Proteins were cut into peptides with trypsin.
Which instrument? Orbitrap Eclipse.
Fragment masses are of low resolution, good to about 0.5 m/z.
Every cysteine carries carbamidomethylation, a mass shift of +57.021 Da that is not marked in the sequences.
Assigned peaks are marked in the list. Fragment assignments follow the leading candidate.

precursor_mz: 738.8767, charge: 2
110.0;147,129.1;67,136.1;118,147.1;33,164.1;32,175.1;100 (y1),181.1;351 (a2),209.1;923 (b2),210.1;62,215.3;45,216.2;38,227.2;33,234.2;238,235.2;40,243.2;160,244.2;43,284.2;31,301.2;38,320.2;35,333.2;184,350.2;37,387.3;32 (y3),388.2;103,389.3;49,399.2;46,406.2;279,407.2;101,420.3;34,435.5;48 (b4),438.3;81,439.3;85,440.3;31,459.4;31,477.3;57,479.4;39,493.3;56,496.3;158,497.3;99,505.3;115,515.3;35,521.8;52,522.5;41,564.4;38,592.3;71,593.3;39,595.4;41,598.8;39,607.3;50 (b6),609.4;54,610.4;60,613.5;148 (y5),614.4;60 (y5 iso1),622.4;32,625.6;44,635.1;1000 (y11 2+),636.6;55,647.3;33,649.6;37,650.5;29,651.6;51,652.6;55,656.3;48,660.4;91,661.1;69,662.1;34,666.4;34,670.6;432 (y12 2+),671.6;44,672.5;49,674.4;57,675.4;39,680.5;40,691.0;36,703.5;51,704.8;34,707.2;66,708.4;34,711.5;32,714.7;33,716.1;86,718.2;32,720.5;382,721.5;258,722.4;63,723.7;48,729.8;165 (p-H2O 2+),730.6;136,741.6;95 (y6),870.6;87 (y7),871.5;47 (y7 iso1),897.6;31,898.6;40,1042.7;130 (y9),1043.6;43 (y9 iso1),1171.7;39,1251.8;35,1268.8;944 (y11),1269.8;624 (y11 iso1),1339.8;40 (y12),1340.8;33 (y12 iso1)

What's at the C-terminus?
The residue is arginine (R).

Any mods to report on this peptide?
No.

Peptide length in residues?
The peptide has 13 residues.

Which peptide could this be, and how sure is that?
HAPEGDEKPEVIR, probability 0.99

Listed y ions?
y1, y3, y5, y6, y7, y9, y11 and y12.

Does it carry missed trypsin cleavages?
No site was missed.

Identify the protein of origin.
Pyruvate dehydrogenase complex subunit PDH-E3I (PDHE3I, S8GG49), residues 463 to 475.